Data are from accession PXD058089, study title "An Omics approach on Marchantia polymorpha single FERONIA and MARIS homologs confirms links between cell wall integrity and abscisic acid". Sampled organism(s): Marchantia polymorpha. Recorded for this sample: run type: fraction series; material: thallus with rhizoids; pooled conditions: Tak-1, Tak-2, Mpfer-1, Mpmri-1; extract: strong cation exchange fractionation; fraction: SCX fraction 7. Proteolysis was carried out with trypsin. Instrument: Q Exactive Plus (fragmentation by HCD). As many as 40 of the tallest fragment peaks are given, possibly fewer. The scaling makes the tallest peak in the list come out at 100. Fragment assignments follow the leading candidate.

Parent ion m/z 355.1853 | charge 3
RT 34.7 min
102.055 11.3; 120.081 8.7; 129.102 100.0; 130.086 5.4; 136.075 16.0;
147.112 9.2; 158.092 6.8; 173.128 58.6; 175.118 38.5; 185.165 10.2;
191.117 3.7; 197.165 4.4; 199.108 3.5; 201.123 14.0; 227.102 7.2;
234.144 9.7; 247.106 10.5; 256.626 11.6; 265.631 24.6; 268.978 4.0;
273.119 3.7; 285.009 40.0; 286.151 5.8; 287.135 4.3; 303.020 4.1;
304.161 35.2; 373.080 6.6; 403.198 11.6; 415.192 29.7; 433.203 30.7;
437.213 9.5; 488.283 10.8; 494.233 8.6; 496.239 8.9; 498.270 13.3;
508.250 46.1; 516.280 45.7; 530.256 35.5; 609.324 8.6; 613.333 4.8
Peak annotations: 175.118: y1 +R, 304.161: y2 +E, 433.203: y3 +E, 530.256: y4 +P, 265.631: y4²⁺, 158.092: y1-NH3, 286.151: y2-H2O, 287.135: y2-NH3, 415.192: y3-H2O, 256.626: y4-H2O²⁺, 403.198: b3-H2O, 516.280: b4-H2O, 613.333: b5-H2O, 102.055: a1, 199.108: PE-CO internal, 227.102: PE internal, 136.075: imm(Y)
First choice: EYKLPEER
How sure: 0.99
Modifications: none; Elemental formula: C47H74N12O16; Calculated monoisotopic mass: 1062.5346 Da; Error: -0.5 ppm; Precursor neutral mass: 1062.534 Da